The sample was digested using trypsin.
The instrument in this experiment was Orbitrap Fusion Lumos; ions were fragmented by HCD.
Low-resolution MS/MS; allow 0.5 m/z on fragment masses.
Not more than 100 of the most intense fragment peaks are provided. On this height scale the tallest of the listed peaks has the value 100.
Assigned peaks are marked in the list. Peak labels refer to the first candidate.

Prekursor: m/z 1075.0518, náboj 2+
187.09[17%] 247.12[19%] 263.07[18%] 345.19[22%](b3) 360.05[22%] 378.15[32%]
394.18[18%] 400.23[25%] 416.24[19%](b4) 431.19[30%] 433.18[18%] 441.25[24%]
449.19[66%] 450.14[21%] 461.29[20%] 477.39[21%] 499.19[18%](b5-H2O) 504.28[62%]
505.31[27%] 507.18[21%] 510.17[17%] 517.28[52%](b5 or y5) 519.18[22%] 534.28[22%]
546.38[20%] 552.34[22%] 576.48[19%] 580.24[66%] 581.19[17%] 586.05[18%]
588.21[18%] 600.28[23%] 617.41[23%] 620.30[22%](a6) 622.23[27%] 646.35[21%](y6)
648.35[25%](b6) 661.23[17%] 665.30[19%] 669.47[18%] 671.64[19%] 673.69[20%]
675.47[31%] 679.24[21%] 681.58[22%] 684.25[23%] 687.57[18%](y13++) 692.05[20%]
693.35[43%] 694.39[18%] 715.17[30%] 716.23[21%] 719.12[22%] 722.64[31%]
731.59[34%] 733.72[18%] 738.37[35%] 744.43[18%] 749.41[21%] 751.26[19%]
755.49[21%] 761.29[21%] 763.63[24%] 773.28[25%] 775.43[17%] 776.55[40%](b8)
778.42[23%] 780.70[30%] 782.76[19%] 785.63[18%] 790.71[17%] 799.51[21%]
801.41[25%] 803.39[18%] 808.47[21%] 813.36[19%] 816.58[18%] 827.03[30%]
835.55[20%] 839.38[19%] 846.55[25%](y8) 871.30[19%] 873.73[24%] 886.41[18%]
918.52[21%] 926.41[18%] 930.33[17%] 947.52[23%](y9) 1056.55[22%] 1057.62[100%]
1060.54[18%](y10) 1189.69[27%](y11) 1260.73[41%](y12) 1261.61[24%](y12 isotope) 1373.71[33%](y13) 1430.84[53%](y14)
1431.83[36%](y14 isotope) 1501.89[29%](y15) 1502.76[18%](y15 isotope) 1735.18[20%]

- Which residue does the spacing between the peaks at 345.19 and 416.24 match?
  They sit 71.05 apart, and that matches alanine (A) (residue mass 71.04).

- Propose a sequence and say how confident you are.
  MVNATMAGLAELTTVEEVAAK
Est. probability: 0.99
Also possible: none close

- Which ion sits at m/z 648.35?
  That peak, m/z 648.35, is b6: the first 6 residues (MVNATM), charge 1+.